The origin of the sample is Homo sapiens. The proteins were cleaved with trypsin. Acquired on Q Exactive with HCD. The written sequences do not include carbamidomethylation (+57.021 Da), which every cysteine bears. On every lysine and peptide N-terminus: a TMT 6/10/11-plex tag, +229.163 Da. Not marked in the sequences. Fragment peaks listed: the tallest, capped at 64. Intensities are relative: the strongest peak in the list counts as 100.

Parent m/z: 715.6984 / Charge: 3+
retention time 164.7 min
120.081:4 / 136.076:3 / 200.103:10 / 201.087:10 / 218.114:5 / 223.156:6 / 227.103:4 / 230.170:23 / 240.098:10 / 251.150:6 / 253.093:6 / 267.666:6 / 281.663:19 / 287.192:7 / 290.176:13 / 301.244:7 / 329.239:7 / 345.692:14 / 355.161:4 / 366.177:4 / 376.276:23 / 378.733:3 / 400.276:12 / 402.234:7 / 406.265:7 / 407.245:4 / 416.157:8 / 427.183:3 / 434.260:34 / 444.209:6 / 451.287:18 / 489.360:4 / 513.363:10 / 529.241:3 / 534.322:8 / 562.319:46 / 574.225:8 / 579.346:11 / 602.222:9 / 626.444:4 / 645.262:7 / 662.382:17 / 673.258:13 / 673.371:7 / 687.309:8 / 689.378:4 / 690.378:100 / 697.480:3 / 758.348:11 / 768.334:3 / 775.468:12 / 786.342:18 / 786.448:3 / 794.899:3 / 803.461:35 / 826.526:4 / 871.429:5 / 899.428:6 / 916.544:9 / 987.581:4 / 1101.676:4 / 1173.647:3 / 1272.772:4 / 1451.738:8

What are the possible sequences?
GFQQILAGEYDHLPEQA, confident, 99%

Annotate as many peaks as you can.
imm F at 120.081, imm Y at 136.076, y(2)-H2O+ at 200.103, y(2)-NH3+ at 201.087, y(2)+ at 218.114, int. HL-CO at 223.156, int. PE at 227.103, whole tag at 230.170, int. HL at 251.150, int. DH at 253.093, b(1)+ at 287.192, int. PEQ at 355.161, int. DHL at 366.177, a(2)+ at 406.265, int. YDH at 416.157, y(4)-NH3+ at 427.183, b(2)+ at 434.260, y(4)+ at 444.209, int. YDHL at 529.241, a(3)+ at 534.322, b(3)+ at 562.319, a(4)+ at 662.382, b(4)+ at 690.378, a(5)+ at 775.468, b(12)++ at 794.899, b(5)+ at 803.461, b(6)+ at 916.544, b(7)+ at 987.581, b(9)+ at 1173.647, b(11)+ at 1451.738

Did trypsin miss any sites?
None present.